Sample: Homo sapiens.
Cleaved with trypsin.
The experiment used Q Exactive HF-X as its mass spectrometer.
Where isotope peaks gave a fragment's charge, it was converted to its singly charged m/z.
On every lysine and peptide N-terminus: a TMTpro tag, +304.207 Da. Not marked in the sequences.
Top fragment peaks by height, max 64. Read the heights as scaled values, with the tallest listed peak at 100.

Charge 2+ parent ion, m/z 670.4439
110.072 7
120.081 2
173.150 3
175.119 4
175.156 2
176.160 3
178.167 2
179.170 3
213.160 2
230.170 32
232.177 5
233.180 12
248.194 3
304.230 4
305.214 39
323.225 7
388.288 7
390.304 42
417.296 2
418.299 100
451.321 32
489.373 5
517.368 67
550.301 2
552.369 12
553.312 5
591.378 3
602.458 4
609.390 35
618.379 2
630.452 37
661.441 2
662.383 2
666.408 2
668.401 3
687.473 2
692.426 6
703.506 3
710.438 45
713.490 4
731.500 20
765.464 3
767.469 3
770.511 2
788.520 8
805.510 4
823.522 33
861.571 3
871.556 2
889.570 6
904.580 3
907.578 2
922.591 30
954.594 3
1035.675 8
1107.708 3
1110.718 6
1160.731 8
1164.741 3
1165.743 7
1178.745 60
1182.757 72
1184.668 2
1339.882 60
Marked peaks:
418.299 → b1
517.368 → b2
1339.882 → parent
710.438 → y4
390.304 → a1
305.214 → tag ion
630.452 → b3
609.390 → y3
823.522 → y5
451.321 → y1
922.591 → y6
731.500 → b4
552.369 → y2
788.520 → b5
889.570 → b6
692.426 → y4-H2O
489.373 → a2
713.490 → b4-H2O
602.458 → a3
805.510 → y5-H2O
904.580 → y6-H2O
861.571 → a6
591.378 → y3-H2O
703.506 → a4
213.160 → int VL
871.556 → b6-H2O
661.441 → parent-H2O++
770.511 → b5-H2O
Plausible peptides:
1) IVLTGTK | 99%
Modifications: only the fixed ones | Formula: C49[13C]14H112N10[15N]4O16 | Calculated mass: 1338.8732 Da | Share of listed intensity explained: 68% | Order not fixed by the main ion series: none